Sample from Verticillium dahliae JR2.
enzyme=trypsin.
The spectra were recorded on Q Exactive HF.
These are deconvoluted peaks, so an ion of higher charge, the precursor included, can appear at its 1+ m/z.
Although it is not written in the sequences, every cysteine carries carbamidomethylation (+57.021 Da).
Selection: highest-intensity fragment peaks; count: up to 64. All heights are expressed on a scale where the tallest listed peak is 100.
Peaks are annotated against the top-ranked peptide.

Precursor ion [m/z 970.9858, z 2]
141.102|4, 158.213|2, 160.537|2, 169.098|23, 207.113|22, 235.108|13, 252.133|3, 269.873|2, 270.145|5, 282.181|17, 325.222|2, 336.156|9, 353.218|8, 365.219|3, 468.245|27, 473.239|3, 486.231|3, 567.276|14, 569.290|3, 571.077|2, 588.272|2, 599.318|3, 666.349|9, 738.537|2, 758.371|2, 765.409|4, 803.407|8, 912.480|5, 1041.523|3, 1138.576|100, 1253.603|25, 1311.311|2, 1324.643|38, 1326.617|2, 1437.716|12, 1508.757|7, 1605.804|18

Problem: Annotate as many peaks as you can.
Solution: 365.219 -> y3 +FAK; 567.276 -> y5 +SD; 666.349 -> y6 +V; 765.409 -> y7 +V; 912.480 -> y8 +F; 1041.523 -> y9 +E; 1138.576 -> y10 +P; 1253.603 -> y11 +D; 1324.643 -> y12 +A; 1437.716 -> y13 +L; 1508.757 -> y14 +A; 1605.804 -> y15 +P; 235.108 -> b2 +SF; 336.156 -> b3 +T; 486.231 -> b5-H2O; 599.318 -> b6-H2O; 207.113 -> a2; 141.102 -> internal-PA-CO; 169.098 -> internal-PA; 252.133 -> internal-TPA-H2O; 270.145 -> internal-TPA; 282.181 -> internal-PAL; 353.218 -> internal-PALA; 468.245 -> internal-PALAD; 473.239 -> internal-PEFV

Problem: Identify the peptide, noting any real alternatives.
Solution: {"SFTPALADPEFVVSDFAK": 0.99}

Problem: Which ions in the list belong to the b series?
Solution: b2 and b3.

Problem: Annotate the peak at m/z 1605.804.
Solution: The signal at m/z 1605.804 corresponds to y15, namely the last 15 residues (PALADPEFVVSDFAK), charge 1+.

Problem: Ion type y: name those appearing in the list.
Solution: y3, y5, y6, y7, y8, y9, y10, y11, y12, y13, y14 and y15.